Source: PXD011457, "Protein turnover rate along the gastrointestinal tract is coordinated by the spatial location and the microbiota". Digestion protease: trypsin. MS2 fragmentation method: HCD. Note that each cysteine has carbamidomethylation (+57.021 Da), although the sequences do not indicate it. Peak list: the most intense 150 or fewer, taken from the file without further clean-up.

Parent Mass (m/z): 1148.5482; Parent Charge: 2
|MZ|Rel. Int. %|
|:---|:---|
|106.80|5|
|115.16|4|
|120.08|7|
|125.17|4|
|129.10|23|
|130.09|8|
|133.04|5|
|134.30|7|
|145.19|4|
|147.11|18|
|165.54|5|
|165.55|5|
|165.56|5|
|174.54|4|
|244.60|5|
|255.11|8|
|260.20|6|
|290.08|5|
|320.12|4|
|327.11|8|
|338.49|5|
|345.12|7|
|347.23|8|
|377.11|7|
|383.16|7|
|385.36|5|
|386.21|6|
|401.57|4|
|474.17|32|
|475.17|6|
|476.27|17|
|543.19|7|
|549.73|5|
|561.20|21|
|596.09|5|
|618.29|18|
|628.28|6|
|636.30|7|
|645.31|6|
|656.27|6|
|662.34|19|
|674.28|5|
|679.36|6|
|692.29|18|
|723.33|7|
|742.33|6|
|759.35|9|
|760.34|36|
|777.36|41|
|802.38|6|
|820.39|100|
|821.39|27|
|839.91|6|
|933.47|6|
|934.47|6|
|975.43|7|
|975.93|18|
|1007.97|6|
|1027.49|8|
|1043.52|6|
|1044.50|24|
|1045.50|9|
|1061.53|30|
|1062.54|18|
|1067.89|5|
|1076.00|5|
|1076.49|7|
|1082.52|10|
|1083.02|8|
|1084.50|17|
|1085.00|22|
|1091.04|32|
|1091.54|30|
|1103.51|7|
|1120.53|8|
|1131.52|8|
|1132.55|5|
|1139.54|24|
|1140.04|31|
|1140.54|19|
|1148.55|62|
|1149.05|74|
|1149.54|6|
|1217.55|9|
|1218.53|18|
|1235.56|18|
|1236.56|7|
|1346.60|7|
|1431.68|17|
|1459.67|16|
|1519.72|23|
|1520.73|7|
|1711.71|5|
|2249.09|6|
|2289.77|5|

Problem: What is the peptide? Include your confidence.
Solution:
* DRRYADLTEDQLPSCESLK (0.99)

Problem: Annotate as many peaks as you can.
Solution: y1-H2O+ at 129.10; y1-NH3+ at 130.09; C(cam) immonium at 133.04; y1+ at 147.11; b2-NH3+ at 255.11; y2+ at 260.20; internal-CE at 290.08; internal-PSC-H2O at 327.11; internal-PSC at 345.12; y3+ at 347.23; internal-SCE at 377.11; internal-PSCE at 474.17; internal-PSCE iso1 at 475.17; y4+ at 476.27; internal-PSCES at 561.20; b10++ at 618.29; y5+ at 636.30; b5-NH3+ at 645.31; b5+ at 662.34; internal-PSCESL at 674.28; y6+ at 723.33; b6-H2O+ at 759.35; b6-NH3+ at 760.34; b6+ at 777.36; y7-H2O+ at 802.38; y7+ at 820.39; y7+ iso1 at 821.39; y8+ at 933.47; y8+ iso1 at 934.47; b16++ at 975.43; y9-H2O+ at 1043.52; y9-NH3+ at 1044.50; y9-NH3+ iso1 at 1045.50; y9+ at 1061.53; y9+ iso1 at 1062.54; y18-NH3++ at 1082.52; y18-NH3++ iso1 at 1083.02; y18++ at 1091.04; y18++ iso1 at 1091.54; b9-NH3+ at 1103.51; b9+ at 1120.53; p-H2O++ at 1139.54; p-H2O++ iso1 at 1140.04; p-H2O++ iso2 at 1140.54; p++ at 1148.55; p++ iso1 at 1149.05; b10-H2O+ at 1217.55; b10-NH3+ at 1218.53; b10+ at 1235.56; b11-NH3+ at 1346.60; b12-NH3+ at 1459.67; y13+ at 1519.72; y13+ iso1 at 1520.73